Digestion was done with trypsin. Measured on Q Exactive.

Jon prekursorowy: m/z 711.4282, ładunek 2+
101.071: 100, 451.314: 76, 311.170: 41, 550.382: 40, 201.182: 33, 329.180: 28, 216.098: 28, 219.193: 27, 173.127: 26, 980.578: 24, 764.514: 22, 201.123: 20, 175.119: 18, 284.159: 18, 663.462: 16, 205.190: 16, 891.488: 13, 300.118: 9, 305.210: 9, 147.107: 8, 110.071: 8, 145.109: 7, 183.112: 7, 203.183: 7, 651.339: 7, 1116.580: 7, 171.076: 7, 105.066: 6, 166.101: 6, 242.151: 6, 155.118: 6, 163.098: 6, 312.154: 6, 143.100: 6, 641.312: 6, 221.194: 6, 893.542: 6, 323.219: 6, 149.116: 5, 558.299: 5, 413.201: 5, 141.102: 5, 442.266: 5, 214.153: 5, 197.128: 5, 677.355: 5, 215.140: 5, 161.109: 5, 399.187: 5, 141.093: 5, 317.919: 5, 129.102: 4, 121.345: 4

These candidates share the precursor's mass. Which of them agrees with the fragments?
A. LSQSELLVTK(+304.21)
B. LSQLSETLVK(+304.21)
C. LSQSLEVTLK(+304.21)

B.

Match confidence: very strong
Assigned peaks: 101.071 imm. Q, 173.127 a2, 183.112 b2-H2O, 201.123 b2, 216.098 internal SQ, 305.210 intact tag, 311.170 b3-H2O, 312.154 b3-NH3, 329.180 b3, 442.266 b4, 451.314 y1, 550.382 y2, 641.312 b6-NH3, 663.462 y3, 764.514 y4, 893.542 y5, 980.578 y6